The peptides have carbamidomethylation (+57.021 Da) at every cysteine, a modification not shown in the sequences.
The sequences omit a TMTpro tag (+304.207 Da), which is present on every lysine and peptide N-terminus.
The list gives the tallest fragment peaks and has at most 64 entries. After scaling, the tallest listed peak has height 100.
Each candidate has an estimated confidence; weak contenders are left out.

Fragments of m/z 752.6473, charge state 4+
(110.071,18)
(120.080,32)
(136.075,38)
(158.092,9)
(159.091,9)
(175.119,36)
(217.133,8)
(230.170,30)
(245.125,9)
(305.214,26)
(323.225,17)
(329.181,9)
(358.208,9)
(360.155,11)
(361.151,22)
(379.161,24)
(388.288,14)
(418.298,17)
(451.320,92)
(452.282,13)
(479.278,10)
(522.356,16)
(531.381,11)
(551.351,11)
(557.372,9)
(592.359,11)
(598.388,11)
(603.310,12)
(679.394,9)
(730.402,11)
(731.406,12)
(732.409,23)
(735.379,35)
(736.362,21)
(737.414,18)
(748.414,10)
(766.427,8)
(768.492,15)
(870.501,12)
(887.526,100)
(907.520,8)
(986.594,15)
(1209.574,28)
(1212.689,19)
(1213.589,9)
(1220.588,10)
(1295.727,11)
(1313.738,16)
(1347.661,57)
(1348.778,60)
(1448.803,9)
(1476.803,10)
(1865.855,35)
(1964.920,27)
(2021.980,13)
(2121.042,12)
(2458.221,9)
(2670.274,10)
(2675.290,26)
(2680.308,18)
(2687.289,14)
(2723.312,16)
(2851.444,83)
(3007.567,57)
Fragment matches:
y1 451.320
y2 522.356
y14 2021.980
y15 2121.042
b1 418.298
b5 887.526
b6 986.594
b8 1212.689
b9 1313.738
b10 1476.803
b2-NH3 557.372
b5-NH3 870.501
b9-H2O 1295.727
a10 1448.803
precursor 3007.567
immonium F 120.080
immonium Y 136.075
cleaved tag 305.214
First choice: LRPTDVPETYYSFNYEALAK with a sodium ion in place of a proton (+21.982 Da) (unlocalised)
Confidence: 40%
Not ruled out: something unlisted 60%

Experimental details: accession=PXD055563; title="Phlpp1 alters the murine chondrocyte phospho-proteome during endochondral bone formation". Derived from Mus musculus. Protein cleavage by trypsin. These spectra were measured on Orbitrap Fusion Lumos.